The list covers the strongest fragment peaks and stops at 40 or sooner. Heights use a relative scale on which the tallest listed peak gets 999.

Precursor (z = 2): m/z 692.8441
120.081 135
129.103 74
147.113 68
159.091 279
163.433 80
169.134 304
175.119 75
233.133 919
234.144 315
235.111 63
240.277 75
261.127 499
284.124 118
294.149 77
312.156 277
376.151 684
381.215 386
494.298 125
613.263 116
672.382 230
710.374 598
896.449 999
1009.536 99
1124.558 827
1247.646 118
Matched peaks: {"120.081": "imm(F)", "129.103": "y1-H2O", "147.113": "y1", "159.091": "imm(W)", "233.133": "a2", "234.144": "y2", "261.127": "b2", "312.156": "b3-CH4SO", "376.151": "b3", "381.215": "y3", "494.298": "y4", "710.374": "y6", "896.449": "y7", "1009.536": "y8", "1124.558": "y9"}
Candidate: M(+15.99)LDIWSEIFSK, 0.99
Mods: oxidation on M1 | Chemical formula: C64H97N13O19S | Monoisotopic mass: 1383.6744 Da | Precursor error: -0.6 ppm | Intensity explained: 83% | Bonds covered: 8 of 10 | Stretches of unproven order: M1-L2, S6-E7

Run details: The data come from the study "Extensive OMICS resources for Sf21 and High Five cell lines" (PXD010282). Species listed for the study: Spodoptera frugiperda and Trichoplusia ni. Recorded for this sample: strain: High Five; material: cells; extract: tryptic peptides, high pH reversed-phase prefractionated; method: MaxQuant Andromeda peak list, HCD FTMS. Peptides were generated by digestion with trypsin. Charge deconvolution was applied to those fragments whose charge was readable.